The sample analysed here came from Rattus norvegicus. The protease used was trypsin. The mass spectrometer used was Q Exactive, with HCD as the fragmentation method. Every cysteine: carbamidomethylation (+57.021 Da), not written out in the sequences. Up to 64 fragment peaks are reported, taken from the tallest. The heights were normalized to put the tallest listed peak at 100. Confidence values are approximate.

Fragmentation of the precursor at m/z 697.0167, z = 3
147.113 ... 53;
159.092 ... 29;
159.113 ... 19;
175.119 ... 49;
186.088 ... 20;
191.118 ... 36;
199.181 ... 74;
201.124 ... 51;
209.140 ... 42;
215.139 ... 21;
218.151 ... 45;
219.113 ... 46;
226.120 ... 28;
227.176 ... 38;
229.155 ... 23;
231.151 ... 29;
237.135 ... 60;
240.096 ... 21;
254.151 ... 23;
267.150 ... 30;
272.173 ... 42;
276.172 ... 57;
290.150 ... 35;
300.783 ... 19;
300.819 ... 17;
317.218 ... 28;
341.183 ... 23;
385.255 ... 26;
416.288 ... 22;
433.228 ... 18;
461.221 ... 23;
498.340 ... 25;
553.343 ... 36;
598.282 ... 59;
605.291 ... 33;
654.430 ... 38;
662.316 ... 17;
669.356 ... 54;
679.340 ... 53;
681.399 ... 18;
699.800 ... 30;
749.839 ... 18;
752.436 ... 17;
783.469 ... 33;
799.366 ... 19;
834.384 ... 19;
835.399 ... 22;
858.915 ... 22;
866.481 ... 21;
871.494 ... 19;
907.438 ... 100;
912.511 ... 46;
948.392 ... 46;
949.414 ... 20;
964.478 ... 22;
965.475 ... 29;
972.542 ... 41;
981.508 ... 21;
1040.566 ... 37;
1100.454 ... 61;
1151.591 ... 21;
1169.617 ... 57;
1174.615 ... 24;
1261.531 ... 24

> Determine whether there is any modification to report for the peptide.
None.

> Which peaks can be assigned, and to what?
y1 +K: 147.113
y2 +A: 218.151
y3 +V: 317.218
y3^2+: 159.113
y4 +V: 416.288
y5 +H: 553.343
y6 +Q: 681.399
y7 +A: 752.436
y8 +N: 866.481
y9 +D: 981.508
y15^2+: 858.915
y16^2+ +P: 907.438
y16^3+: 605.291
b2 +FK: 276.172
y2-NH3: 201.124
y9-NH3: 964.478

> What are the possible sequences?
1. FKPPMCFSLDNAQHVVAK - 0.99